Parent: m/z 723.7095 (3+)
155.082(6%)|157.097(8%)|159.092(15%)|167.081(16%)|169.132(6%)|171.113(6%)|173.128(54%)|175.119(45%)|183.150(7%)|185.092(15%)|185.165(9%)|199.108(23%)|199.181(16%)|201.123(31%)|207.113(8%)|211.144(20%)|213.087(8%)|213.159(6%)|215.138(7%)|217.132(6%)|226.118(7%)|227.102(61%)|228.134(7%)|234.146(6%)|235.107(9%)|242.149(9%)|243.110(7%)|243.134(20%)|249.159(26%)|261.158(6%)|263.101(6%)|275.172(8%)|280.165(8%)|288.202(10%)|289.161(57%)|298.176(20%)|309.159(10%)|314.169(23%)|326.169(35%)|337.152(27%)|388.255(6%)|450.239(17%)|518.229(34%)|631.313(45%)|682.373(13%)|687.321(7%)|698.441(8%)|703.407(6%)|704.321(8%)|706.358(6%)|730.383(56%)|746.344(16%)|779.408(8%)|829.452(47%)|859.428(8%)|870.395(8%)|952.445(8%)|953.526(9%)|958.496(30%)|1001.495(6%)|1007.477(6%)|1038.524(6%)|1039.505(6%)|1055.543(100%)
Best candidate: SLSSSNQPSLLPEVVLNDNR
Conf.: 99%
Could also be: none found
Modifications: none | Molecular formula: C91H153N27O34 | Theoretical neutral mass: 2168.1073 Da | Precursor error: -0.3 ppm | Explained intensity: 68% | Cleavages seen: 11 of 19 | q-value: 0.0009 | Neutral mass: 2168.107 Da
Labelled peaks: internal-PS-28 157.097 | internal-PS-18 167.081 | a2 173.128 | y1 175.119 | internal-LP-28 183.150 | internal-PS 185.092 | internal-VL-28 185.165 | internal-PE-28 199.108 | b2 201.123 | internal-LP 211.144 | internal-VL 213.159 | internal-QP 226.118 | internal-PE 227.102 | internal-LN 228.134 | internal-NQ 243.110 | internal-PSL-18 280.165 | y2 289.161 | internal-PSL 298.176 | internal-PEV 326.169 | y4 518.229 | y5 631.313 | b7 704.321 | y6 730.383 | y7 829.452 | b9-18 870.395 | y8 958.496 | b10 1001.495 | y9-17 1038.524 | y9 1055.543

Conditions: Sample organism: Saccharomyces cerevisiae. Sample details: material: purified Dot1p protein (gel band). The protease here was trypsin. Spectra from Q Exactive HF.